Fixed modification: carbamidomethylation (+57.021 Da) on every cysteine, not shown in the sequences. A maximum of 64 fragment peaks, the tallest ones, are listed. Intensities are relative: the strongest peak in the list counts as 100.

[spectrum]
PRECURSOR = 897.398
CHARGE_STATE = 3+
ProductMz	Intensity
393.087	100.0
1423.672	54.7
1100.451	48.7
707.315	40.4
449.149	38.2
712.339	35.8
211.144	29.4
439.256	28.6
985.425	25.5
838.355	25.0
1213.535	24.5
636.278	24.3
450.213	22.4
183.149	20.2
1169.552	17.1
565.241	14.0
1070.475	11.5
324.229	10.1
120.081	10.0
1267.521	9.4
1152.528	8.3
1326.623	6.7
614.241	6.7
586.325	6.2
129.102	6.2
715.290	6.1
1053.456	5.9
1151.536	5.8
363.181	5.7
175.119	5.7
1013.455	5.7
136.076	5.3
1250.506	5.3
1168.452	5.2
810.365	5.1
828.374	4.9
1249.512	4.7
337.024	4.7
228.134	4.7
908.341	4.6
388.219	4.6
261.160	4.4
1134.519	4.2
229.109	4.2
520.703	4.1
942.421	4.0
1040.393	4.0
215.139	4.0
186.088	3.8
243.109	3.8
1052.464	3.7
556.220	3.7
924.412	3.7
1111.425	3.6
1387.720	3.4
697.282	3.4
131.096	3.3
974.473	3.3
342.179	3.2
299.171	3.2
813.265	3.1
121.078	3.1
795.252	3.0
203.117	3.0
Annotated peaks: y1 +R at 175.12, y3 +GM at 363.18, y4 +S at 450.21, y5 +D at 565.24, y6 +A at 636.28, y7 +A at 707.32, y8 +M at 838.36, y9 +F at 985.43, y10 +D at 1100.45, y11 +I at 1213.54, y12 +L at 1326.62, y13 +P at 1423.67, y13++ at 712.34, b8 at 813.27, b10 +LN at 1040.39, b11 +A at 1111.43, b12 +G at 1168.45, b13 +V at 1267.52, b7-H3PO4 at 614.24, b8-H3PO4 at 715.29, b8-H2O at 795.25, b9-H3PO4 at 828.37, b9-H2O at 908.34, b10-H3PO4 at 942.42, b11-H3PO4 at 1013.46, b12-H3PO4 at 1070.48, b13-H3PO4 at 1169.55, b13-H2O at 1249.51, b13-NH3 at 1250.51, int. PL-CO at 183.15, int. NA at 186.09, int. PL at 211.14, int. TL at 215.14, int. LN at 228.13, int. NAG at 243.11, int. LNA at 299.17, int. PLI at 324.23, int. NAGV at 342.18, int. PLID at 439.26, int. PLIDF at 586.33, immonium F at 120.08
Candidates, best first: {"GAES(+79.97)TDATLNAGVPLIDFMAADSGMR": "likely", "GAEST(+79.97)DATLNAGVPLIDFMAADSGMR": "unlikely"}
The peaks do not settle the modification site.
Organism: Arabidopsis thaliana
Neutral mass: 2689.172 Da

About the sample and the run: Species: Arabidopsis thaliana. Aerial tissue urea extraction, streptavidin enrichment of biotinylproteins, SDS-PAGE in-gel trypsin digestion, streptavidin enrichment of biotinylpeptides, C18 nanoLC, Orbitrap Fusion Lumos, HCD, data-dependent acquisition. Recorded for this sample: material: aerial parts; treatment: wind 4 m/s for 5 min; genotype: MKK2-TurboID transgenic. Acquisition was done on Orbitrap Fusion Lumos.